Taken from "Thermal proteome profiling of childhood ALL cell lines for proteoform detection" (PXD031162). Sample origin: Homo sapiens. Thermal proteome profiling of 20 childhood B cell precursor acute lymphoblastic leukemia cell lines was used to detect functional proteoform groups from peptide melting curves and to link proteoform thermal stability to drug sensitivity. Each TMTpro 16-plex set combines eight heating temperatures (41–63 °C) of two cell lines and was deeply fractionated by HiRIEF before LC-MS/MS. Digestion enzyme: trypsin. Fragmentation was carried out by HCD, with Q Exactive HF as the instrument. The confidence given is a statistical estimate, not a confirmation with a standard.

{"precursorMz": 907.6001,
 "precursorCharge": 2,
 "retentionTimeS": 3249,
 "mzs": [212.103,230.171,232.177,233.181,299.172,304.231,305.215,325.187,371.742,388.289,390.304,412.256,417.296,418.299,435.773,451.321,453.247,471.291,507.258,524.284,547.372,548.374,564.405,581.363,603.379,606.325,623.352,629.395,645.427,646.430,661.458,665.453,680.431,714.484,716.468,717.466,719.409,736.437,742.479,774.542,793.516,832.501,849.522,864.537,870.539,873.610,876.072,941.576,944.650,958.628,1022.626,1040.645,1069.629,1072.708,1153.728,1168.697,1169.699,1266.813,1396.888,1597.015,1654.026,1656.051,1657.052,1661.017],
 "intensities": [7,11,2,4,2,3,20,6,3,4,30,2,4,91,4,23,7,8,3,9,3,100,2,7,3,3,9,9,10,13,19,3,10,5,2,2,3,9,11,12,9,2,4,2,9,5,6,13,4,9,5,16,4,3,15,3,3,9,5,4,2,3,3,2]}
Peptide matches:
* [+304.2071]-LPNIQAVLLPK[+304.2071] - 0.90
PTMs: a TMTpro tag on the N-terminus and a TMTpro tag on K11 | Molecular formula: C73[13C]14H150N16[15N]4O20 | Share of listed intensity explained: 72% | Bond coverage: 9 of 10 | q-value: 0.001 | Observed mass: 1813.186 Da
Fragment matches: 451.321 y1, 548.374 y2, 661.458 y3, 774.542 y4, 873.610 y5, 944.650 y6, 1072.708 y7, 1396.888 y10, 418.299 b1, 629.395 b3, 742.479 b4, 870.539 b5, 941.576 b6, 1040.645 b7, 1153.728 b8, 1266.813 b9, 1022.626 b7-H2O, 390.304 a1, 714.484 a4, 212.103 internal PN, 299.172 internal QAV, 325.187 internal PNI, 412.256 internal IQAV, 453.247 internal PNIQ, 524.284 internal PNIQA, 623.352 internal PNIQAV, 305.215 intact tag